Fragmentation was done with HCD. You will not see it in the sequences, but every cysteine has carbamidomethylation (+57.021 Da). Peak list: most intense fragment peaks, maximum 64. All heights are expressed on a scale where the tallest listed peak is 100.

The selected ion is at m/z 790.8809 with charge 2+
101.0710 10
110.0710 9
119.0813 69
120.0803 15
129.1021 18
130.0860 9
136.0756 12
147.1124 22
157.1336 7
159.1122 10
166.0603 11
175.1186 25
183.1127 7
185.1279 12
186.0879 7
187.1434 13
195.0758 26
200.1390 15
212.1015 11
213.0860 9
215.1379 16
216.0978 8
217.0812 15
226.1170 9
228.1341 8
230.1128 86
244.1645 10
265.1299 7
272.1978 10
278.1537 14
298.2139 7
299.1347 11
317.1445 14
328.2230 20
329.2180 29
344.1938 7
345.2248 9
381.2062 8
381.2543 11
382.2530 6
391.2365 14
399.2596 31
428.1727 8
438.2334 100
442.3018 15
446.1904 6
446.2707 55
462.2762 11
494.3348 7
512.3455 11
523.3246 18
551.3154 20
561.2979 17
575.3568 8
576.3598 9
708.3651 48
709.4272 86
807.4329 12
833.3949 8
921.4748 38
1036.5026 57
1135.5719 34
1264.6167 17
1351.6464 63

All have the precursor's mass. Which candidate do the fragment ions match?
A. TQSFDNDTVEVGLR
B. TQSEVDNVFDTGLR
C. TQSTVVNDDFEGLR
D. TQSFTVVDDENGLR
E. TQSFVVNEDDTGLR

B

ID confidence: 0.99
Fragment ions:
101.0710 imm(Q)
120.0803 imm(F)
175.1186 y1
212.1015 b2-H2O
213.0860 b2-NH3
216.0978 int QS
217.0812 int SE
230.1128 b2
299.1347 b3-H2O
317.1445 b3
345.2248 y3
428.1727 b4-H2O
446.1904 b4
446.2707 y4
561.2979 y5
708.3651 y6
807.4329 y7
921.4748 y8
1036.5026 y9
1135.5719 y10
1264.6167 y11
1351.6464 y12